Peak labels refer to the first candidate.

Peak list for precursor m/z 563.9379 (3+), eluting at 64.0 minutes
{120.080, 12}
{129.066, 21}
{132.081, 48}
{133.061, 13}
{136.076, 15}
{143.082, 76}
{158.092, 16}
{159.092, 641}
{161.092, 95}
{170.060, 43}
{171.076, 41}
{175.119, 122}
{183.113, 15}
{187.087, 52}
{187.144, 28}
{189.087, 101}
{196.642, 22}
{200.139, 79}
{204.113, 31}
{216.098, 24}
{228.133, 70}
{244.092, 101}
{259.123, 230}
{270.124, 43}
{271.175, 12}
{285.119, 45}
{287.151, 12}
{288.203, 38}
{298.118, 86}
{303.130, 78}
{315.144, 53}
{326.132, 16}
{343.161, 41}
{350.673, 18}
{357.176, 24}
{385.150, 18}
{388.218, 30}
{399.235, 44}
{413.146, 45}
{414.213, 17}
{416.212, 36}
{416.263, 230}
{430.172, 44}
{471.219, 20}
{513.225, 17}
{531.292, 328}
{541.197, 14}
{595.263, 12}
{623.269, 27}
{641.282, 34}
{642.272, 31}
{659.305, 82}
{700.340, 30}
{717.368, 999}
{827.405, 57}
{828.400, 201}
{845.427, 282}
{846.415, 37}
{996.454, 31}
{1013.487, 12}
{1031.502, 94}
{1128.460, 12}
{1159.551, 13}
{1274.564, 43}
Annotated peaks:
717.368: y5
159.092: imm W
531.292: y4
845.427: y6
416.263: y3
828.400: y6-NH3
175.119: y1
189.087: b2
244.092: DQ internal
161.092: a2
1031.502: y7
659.305: b6
200.139: NL-CO internal
303.130: b3
228.133: NL internal
827.405: y6-H2O
315.144: QW internal
285.119: b3-H2O
430.172: DQW internal
399.235: y3-NH3
1274.564: b10
171.076: b2-H2O
343.161: NLD internal
288.203: y2
416.212: b4
641.282: b6-H2O
642.272: b6-NH3
700.340: y5-NH3
388.218: a4
357.176: LDQ internal
216.098: TN internal
471.219: NLDQ internal
350.673: y5-NH3(2+)
414.213: y6-H2O(2+)
513.225: b5-H2O
158.092: y1-NH3
1159.551: y8
271.175: y2-NH3
1013.487: y7-H2O
287.151: QW-CO internal
Best match: STNLDQWQWDQLR
Reliability: 99%
Modified residues: none
Calculated monoisotopic mass: 1688.7907 Da
Error: +0.7 ppm
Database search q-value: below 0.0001
Neutral mass: 1688.792 Da

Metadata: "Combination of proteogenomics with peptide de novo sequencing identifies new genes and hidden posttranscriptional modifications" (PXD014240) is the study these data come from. Taxonomy: Sordaria macrospora. Sample details: strain: R19027 (wild type); genotype: wild type; genome: PRJNA391581; material: mycelium; time: 7 days; medium: BMM liquid medium; method: trypsin digestion, pH 8. Proteins were cut into peptides with trypsin.